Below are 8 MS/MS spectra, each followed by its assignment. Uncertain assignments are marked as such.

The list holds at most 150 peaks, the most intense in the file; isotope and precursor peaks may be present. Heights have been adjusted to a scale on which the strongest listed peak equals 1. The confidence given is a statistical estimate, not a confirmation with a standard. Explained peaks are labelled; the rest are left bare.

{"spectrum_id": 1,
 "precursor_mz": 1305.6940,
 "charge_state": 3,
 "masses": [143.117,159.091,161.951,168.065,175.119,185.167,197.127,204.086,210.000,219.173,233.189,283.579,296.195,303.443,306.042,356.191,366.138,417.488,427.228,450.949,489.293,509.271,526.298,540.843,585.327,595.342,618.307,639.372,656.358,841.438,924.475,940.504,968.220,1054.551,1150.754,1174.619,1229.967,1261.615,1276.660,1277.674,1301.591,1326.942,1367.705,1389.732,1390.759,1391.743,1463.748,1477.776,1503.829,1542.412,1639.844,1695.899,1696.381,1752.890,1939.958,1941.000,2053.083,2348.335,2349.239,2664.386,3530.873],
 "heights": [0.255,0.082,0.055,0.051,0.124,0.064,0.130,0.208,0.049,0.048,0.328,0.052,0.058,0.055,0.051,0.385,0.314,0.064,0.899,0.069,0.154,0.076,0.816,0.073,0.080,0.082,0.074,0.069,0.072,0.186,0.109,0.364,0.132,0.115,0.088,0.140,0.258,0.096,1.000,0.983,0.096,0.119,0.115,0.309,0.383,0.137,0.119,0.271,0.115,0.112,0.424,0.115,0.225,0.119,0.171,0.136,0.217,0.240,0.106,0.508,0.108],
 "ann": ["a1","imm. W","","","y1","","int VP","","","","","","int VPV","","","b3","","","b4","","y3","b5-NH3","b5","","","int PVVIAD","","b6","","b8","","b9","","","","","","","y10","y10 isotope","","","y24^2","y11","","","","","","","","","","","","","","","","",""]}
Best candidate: [Carbamidomethyl]-LGQAVLSDVLQAGC[Carbamidomethyl]VPVVIADSYILPFSEVLDWKR 0.40 / something unlisted 0.60

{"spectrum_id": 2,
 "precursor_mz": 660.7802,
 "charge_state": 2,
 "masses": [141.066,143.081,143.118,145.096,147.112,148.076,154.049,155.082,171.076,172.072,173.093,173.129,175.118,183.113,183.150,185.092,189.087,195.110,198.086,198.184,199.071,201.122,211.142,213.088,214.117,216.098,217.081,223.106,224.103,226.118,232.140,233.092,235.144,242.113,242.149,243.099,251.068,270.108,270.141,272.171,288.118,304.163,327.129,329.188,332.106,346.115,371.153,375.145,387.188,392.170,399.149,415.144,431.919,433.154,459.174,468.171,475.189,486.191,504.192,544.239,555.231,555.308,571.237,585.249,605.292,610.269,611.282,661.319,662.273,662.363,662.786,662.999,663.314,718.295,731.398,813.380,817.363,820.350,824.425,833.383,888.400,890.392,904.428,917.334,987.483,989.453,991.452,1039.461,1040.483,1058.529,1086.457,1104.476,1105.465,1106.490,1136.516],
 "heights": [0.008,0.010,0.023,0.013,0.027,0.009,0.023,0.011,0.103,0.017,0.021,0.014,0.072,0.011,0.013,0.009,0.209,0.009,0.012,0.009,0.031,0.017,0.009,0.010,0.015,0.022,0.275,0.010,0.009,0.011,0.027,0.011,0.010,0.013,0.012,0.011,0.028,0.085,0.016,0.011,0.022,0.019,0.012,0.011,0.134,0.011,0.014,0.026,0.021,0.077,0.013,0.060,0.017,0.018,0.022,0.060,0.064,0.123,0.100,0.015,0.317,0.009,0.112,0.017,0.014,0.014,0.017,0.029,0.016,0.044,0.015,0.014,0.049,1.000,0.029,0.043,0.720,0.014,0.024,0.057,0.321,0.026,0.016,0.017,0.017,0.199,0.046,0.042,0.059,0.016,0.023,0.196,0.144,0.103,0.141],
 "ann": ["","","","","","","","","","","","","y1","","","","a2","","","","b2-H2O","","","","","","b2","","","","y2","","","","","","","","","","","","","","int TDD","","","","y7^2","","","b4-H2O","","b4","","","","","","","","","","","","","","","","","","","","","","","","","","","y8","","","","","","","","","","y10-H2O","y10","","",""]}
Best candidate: ESTDDESN[Deamidated]PLGR 0.25 / something unlisted 0.75

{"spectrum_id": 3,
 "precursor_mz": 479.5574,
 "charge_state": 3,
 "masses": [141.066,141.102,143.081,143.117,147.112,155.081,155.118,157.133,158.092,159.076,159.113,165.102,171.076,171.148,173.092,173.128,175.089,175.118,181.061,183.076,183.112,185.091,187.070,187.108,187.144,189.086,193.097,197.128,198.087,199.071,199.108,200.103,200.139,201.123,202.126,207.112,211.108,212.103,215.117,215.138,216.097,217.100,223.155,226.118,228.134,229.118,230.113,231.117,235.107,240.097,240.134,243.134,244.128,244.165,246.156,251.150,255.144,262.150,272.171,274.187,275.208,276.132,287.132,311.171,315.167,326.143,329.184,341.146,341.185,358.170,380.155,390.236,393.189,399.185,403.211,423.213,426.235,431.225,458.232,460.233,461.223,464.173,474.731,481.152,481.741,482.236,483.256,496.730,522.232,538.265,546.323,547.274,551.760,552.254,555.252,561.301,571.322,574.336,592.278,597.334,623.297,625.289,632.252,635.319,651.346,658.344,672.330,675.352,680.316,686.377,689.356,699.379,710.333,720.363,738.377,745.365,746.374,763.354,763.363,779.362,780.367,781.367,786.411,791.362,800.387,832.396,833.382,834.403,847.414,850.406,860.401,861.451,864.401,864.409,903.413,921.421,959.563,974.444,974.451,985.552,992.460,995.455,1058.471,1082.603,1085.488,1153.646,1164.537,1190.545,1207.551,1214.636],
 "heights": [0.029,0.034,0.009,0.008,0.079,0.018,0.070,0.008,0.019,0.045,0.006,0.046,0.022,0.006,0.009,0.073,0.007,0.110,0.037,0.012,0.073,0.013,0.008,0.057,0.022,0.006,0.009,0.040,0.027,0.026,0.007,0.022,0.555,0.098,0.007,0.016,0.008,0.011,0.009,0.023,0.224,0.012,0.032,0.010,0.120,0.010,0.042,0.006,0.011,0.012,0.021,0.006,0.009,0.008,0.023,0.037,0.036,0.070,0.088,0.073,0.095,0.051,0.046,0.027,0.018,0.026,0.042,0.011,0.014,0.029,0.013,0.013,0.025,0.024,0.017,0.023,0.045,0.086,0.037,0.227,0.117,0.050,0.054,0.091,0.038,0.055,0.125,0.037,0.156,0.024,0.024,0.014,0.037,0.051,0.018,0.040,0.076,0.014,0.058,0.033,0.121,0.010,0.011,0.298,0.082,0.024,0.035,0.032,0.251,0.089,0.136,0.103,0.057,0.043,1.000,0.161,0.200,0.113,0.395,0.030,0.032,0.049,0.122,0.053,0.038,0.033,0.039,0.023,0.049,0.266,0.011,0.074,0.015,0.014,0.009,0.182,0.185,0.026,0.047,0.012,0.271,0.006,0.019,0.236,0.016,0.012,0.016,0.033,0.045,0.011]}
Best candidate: none found

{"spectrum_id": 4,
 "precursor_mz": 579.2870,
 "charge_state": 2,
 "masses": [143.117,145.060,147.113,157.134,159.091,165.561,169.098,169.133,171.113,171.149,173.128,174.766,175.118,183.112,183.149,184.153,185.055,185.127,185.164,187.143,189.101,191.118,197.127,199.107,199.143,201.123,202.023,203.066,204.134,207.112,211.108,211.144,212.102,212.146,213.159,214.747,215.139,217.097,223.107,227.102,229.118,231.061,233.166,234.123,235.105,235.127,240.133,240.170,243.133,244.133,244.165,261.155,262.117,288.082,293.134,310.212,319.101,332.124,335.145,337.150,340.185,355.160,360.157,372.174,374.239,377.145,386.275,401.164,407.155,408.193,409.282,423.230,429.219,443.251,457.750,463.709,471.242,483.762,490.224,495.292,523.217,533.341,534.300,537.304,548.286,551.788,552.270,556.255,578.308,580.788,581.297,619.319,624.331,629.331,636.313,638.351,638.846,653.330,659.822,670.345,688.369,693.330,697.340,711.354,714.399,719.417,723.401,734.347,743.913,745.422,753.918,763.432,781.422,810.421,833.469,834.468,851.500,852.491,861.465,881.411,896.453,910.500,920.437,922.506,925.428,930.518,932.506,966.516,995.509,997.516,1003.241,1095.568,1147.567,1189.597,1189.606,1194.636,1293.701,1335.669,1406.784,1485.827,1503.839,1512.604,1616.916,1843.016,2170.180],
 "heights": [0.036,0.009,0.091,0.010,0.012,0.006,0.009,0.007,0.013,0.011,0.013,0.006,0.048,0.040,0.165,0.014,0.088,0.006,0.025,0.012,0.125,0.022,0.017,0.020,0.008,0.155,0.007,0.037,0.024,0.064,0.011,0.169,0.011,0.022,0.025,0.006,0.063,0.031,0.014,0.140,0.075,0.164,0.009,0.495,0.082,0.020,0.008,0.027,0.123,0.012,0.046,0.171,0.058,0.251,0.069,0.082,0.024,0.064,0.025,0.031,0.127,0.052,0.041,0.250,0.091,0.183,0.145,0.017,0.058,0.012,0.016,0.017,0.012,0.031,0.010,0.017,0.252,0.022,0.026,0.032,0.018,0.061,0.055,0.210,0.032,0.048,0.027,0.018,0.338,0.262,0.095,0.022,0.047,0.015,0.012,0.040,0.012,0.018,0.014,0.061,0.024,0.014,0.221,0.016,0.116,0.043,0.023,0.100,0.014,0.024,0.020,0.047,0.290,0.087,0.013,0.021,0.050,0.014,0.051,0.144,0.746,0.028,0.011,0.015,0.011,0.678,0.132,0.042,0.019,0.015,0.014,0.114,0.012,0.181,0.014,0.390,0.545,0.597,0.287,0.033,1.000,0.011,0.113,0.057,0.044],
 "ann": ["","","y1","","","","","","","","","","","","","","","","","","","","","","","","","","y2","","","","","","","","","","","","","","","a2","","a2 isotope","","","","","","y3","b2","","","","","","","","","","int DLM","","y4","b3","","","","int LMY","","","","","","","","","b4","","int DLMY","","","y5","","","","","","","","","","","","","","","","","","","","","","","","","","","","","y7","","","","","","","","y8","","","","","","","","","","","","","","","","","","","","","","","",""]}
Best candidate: [Carbamidomethyl]-GFDLMYIGGK 0.70 / something unlisted 0.30

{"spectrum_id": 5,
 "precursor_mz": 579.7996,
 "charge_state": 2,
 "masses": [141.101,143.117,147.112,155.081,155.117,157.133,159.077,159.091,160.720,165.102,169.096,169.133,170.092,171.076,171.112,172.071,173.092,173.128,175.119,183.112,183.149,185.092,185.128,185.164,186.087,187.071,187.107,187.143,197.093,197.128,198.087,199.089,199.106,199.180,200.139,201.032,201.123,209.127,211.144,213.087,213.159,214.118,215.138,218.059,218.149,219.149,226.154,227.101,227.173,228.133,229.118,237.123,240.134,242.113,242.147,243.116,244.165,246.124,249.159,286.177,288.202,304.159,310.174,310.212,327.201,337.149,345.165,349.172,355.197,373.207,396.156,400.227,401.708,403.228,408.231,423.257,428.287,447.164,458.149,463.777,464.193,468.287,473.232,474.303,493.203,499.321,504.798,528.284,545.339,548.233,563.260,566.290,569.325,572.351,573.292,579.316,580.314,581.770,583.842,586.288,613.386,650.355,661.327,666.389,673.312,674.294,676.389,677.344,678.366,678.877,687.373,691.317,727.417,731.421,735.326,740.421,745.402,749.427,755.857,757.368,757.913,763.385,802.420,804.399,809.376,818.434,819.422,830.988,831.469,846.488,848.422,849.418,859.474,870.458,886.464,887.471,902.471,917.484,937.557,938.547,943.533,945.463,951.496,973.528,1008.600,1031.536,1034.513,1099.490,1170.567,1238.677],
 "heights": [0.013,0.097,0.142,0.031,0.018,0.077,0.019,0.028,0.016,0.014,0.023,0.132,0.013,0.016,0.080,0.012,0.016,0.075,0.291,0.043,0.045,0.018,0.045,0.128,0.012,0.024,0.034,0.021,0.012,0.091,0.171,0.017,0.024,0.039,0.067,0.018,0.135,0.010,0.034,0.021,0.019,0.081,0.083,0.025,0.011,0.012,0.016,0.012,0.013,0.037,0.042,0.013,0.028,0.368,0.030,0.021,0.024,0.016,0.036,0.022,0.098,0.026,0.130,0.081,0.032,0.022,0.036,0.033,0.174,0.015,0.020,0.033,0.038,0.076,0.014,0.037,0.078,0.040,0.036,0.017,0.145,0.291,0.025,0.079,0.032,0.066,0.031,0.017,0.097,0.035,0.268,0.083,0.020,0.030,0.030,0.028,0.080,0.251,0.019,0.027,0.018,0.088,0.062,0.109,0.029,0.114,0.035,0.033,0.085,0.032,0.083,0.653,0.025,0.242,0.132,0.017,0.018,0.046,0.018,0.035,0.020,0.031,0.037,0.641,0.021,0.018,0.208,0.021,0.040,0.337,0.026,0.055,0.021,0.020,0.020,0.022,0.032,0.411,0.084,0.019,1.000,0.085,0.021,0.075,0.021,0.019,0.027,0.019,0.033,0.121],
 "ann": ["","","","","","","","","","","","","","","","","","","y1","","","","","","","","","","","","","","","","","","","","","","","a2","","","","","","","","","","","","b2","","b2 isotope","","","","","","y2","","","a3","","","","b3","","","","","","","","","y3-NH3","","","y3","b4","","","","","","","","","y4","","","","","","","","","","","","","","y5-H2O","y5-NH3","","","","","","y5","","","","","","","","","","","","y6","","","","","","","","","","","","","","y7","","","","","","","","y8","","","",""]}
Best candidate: [Delta:H(2)C(2)]-TNLLQVC[Carbamidomethyl]ER 0.85 / something unlisted 0.15

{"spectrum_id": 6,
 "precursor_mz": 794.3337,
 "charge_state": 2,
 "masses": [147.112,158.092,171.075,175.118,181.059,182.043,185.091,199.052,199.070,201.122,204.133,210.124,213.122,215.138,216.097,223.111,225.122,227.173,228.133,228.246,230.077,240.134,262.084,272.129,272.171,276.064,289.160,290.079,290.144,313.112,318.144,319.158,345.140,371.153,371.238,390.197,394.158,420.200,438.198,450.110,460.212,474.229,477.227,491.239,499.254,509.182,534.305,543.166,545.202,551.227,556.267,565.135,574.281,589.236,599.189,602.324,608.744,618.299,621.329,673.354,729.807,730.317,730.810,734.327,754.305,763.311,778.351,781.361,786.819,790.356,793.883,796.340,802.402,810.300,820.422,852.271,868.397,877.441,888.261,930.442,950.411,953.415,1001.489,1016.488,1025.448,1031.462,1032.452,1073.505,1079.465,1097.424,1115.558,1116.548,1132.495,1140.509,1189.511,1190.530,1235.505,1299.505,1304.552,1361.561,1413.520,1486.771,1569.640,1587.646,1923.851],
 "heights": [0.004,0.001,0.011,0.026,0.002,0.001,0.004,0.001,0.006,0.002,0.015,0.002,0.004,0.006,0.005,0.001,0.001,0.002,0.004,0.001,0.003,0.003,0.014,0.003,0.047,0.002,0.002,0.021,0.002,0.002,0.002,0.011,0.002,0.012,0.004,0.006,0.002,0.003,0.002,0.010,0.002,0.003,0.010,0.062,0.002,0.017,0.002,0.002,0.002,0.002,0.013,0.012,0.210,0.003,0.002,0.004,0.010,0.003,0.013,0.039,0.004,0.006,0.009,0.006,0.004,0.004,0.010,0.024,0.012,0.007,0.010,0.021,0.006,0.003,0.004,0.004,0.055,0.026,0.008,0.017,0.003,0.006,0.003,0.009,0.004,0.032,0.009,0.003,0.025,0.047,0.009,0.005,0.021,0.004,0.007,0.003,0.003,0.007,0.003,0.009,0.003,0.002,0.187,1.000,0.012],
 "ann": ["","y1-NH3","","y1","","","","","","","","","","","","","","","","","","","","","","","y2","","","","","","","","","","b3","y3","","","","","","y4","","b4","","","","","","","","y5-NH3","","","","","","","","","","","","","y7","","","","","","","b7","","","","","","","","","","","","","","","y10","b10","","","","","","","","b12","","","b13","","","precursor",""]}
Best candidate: ELEDATETADAMNR with a sodium ion in place of a proton (+21.982 Da) (unlocalised) 0.40 / something unlisted 0.60

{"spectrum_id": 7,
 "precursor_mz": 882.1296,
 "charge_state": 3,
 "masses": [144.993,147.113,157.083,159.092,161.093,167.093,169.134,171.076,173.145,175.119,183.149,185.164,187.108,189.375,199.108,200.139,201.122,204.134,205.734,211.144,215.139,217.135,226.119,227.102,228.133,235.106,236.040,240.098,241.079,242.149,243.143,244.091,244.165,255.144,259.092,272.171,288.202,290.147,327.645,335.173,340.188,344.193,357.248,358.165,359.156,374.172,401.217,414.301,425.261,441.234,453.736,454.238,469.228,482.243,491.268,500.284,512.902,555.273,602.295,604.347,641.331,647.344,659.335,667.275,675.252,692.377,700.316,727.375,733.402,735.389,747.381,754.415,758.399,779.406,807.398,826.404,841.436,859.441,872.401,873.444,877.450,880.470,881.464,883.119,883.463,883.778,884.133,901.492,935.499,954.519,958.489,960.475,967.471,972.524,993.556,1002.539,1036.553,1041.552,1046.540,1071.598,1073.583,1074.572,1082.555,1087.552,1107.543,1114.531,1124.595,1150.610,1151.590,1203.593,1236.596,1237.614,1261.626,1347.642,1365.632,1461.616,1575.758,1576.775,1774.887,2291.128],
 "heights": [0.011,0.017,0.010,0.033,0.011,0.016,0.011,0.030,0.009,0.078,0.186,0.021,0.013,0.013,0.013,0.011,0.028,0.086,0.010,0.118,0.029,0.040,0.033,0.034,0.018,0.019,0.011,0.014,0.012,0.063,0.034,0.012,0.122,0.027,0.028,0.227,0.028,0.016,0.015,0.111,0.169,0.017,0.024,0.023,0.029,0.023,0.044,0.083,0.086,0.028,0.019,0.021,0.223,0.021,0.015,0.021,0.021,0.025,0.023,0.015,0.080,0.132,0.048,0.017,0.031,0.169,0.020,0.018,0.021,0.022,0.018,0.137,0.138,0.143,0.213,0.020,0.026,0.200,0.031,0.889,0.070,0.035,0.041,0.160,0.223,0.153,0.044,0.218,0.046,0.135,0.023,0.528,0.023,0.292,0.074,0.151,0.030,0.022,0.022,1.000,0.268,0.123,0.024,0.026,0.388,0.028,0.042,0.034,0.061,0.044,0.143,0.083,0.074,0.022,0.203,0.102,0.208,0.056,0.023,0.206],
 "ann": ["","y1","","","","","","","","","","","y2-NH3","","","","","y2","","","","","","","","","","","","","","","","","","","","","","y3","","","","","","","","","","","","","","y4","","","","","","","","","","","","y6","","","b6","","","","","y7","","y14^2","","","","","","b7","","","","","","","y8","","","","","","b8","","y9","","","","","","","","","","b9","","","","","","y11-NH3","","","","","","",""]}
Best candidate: FNKPFVFLMIEQNTK[Formyl]SPLFMGK 0.30 / FNKPFVFLMIEQNTKS[Formyl]PLFMGK 0.05 / something unlisted 0.65

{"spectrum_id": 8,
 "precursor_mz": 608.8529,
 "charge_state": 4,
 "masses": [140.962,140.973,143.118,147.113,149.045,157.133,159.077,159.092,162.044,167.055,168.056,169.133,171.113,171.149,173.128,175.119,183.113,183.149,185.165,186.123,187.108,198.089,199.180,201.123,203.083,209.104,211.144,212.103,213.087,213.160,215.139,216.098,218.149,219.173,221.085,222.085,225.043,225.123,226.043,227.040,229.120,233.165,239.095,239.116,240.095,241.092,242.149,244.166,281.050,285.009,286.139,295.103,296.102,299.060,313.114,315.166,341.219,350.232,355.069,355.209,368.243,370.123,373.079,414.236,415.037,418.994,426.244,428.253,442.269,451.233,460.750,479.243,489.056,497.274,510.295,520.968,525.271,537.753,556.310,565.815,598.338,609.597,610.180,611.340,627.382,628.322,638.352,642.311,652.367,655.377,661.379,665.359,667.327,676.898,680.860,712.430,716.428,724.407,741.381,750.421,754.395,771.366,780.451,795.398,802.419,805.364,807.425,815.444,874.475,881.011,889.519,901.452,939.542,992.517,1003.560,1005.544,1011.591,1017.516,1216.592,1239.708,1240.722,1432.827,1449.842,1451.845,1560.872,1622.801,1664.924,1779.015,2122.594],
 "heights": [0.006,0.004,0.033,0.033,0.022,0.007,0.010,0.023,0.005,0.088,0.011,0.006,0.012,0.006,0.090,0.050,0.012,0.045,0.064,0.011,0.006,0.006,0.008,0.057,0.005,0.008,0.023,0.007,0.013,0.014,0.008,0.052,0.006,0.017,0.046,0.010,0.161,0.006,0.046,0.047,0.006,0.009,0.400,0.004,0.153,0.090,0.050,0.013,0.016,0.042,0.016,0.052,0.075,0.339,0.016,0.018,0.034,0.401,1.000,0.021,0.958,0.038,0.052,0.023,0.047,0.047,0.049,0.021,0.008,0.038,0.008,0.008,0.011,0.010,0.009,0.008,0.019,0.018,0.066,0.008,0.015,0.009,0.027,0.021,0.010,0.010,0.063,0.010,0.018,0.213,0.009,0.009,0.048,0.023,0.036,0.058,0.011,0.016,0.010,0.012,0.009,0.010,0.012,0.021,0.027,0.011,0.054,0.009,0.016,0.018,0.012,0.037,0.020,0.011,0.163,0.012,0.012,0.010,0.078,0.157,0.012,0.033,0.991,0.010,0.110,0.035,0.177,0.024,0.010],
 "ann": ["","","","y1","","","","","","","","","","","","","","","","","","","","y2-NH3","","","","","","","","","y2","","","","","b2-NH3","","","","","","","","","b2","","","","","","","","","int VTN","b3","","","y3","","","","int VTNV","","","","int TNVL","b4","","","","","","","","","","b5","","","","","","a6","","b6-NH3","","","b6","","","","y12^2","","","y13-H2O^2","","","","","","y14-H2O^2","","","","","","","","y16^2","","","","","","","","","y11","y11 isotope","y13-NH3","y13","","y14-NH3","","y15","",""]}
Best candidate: LQVTNVLSQPLTQATVKLE[Methyl]HAK 0.55 / LQVTNVLSQPLTQATVK[Methyl]LEHAK 0.30 / something unlisted 0.15

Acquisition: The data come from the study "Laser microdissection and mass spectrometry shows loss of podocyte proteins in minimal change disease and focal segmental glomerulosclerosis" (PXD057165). The sample is from Homo sapiens. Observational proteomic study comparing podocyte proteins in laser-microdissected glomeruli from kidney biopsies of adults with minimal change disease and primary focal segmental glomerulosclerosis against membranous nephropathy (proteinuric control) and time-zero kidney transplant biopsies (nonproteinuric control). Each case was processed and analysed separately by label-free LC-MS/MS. The digest was prepared with trypsin. The instrument was Q Exactive.